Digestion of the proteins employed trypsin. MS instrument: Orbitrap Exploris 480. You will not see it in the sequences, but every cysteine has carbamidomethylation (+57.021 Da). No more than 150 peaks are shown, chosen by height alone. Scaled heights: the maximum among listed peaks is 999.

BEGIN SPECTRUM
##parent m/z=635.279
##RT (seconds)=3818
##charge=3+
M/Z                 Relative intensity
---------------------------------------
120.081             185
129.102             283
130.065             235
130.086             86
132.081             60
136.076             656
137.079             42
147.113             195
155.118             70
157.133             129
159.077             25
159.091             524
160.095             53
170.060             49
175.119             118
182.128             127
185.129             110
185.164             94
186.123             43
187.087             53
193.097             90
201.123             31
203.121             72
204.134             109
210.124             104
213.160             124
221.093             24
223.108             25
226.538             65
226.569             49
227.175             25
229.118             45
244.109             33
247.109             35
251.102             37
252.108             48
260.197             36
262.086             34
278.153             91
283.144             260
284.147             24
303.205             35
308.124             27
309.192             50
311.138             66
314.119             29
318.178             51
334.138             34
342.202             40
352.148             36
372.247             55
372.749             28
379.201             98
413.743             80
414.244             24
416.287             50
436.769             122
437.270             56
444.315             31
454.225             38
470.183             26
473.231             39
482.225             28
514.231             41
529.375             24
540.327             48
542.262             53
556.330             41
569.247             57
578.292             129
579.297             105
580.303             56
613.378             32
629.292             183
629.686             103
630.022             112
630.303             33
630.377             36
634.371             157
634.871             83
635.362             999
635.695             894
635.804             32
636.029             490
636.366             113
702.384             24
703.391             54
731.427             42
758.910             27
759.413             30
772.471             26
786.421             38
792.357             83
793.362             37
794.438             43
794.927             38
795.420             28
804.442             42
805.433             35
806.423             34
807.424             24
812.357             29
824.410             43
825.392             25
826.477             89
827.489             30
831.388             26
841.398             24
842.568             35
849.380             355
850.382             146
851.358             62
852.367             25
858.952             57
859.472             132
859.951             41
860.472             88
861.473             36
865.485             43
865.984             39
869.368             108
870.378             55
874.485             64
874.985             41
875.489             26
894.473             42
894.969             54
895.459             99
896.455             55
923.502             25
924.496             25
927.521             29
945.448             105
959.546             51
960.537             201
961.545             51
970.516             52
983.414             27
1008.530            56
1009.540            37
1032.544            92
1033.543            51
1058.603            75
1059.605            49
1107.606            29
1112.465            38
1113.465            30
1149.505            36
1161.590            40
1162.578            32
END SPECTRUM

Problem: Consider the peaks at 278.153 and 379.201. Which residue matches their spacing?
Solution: The match is threonine (T): gap 101.048, residue mass 101.048.

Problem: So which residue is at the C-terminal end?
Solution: Lysine, symbol K.

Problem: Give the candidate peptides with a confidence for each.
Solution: VMNHSWGGWGYSYTMK
P(correct): 99%

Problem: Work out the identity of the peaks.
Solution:
ion	m/z
y1-H2O	129.102
y1-NH3	130.086
Imm-Y	136.076
Imm-Y M+1	137.079
y1	147.113
Imm-W	159.091
Imm-W M+1	160.095
a2	203.121
y2	278.153
internal-GYS	308.124
internal-SYT-H2O	334.138
internal-SYT	352.148
y3	379.201
a4	454.225
internal-MNHS	470.183
b4	482.225
y4	542.262
b5	569.247
y5	629.292
y6	792.357
y6 M+1	793.362
b7	812.357
y7	849.380
y7 M+1	850.382
b8-H2O	851.358
b8-H2O M+1	852.367
b8	869.368
b8 M+1	870.378
b10	1112.465
b10 M+1	1113.465
y10	1149.505
Looks chimeric with: YFTSQDILVGK, charge 2, m/z 635.83; its peaks: y2 204.134, y3 303.205, b2 311.138, y4 416.287, y9 960.537, y10 1107.606